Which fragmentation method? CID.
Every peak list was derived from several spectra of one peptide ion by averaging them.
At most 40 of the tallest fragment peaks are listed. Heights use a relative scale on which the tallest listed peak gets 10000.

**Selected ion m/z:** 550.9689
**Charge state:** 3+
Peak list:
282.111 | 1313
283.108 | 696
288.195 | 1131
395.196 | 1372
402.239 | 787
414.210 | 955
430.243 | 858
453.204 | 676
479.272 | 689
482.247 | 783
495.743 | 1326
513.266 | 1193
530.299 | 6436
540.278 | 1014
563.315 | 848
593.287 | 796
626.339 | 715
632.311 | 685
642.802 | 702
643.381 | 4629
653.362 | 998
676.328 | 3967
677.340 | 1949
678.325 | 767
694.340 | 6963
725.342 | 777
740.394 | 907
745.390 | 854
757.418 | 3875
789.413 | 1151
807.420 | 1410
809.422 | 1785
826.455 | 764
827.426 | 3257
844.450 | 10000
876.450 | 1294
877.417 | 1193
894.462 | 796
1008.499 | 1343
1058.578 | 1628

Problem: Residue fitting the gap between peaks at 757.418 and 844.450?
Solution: The peaks are 87.032 apart, matching serine (S) with residue mass 87.032.

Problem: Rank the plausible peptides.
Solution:
#1 SGHIPTTISNLQNLR (prob. 0.99)

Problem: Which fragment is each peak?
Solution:
| m/z | ion |
|---|---|
| 282.111 | b3 |
| 288.195 | y2 |
| 395.196 | b4 |
| 402.239 | y3 |
| 414.210 | y7-NH3 2+ |
| 479.272 | y8 2+ |
| 495.743 | b10-H2O 2+ |
| 513.266 | y4-NH3 |
| 530.299 | y4 |
| 593.287 | b6 |
| 626.339 | y5-NH3 |
| 643.381 | y5 |
| 676.328 | b7-H2O |
| 677.340 | b7-H2O 13C |
| 694.340 | b7 |
| 740.394 | y6-NH3 |
| 745.390 | y13-NH3 2+ |
| 757.418 | y6 |
| 789.413 | b8-H2O |
| 807.420 | b8 |
| 826.455 | y7-H2O |
| 827.426 | y7-NH3 |
| 844.450 | y7 |
| 876.450 | b9-H2O |
| 894.462 | b9 |
| 1008.499 | b10 |
| 1058.578 | y9 |

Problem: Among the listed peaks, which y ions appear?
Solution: y2, y3, y4, y5, y6, y7, y8 and y9.

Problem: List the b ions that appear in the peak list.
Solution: b3, b4, b6, b7, b8, b9 and b10.

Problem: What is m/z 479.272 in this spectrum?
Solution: For m/z 479.272, the assignment is y8 2+: the last 8 residues (ISNLQNLR), charge 2+.

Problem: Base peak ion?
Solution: The signal at m/z 844.450 is annotated y7: the last 7 residues (SNLQNLR), charge 1+.